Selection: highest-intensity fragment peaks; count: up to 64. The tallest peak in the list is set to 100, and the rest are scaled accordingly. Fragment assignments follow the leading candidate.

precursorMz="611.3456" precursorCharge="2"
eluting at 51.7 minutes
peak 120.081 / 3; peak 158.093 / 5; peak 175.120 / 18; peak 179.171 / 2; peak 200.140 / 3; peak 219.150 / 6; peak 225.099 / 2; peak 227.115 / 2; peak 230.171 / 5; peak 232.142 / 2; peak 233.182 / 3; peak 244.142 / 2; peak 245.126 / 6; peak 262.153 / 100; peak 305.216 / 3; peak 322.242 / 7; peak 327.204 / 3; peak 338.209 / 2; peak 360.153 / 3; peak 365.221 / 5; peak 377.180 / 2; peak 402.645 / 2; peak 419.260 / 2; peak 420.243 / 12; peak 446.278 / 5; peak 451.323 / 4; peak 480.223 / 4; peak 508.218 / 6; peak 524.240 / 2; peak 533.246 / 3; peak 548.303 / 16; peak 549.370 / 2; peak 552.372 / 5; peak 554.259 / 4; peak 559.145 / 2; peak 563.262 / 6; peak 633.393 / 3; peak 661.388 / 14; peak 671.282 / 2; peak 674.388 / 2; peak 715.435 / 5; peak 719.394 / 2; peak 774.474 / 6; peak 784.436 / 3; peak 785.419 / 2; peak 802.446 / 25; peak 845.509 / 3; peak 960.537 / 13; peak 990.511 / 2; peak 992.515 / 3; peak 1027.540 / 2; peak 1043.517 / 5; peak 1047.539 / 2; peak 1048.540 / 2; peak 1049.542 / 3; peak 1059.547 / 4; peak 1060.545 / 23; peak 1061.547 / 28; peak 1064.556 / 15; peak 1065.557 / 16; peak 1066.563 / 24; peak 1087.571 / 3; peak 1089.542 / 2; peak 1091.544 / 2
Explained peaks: y1-NH3 (158.093), y1 (175.120), y2-H2O (244.142), y2-NH3 (245.126), y2 (262.153), tag ion (305.216), y3-NH3 (360.153), y3 (377.180), b1 (420.243), b2 (548.303), a3 (633.393), b3 (661.388), y6 (674.388), b4 (774.474), y7-H2O (784.436), y7-NH3 (785.419), y7 (802.446), b5 (845.509), b6 (960.537)
Proposed peptide: (tmtpro)-DQILADSR
ID confidence: 0.99
Lower-ranked matches: none close
Modified residues: a TMTpro tag on the N-terminus | Molecular formula: C45[13C]7H89N13[15N]2O18 | Calculated monoisotopic mass: 1220.6686 Da | Precursor error: +6.6 ppm | Bonds covered: 7 of 7 | Protein: WASH complex subunit 5 (Washc5, Q8C2E7) | Location: 397-404 | Organism: Mus musculus | Observed mass: 1220.677 Da

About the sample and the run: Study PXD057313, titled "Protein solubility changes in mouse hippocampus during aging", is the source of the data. Source organism: Mus musculus. Enzymatic digestion was performed using trypsin. MS/MS on Orbitrap Exploris 480, fragmentation by HCD.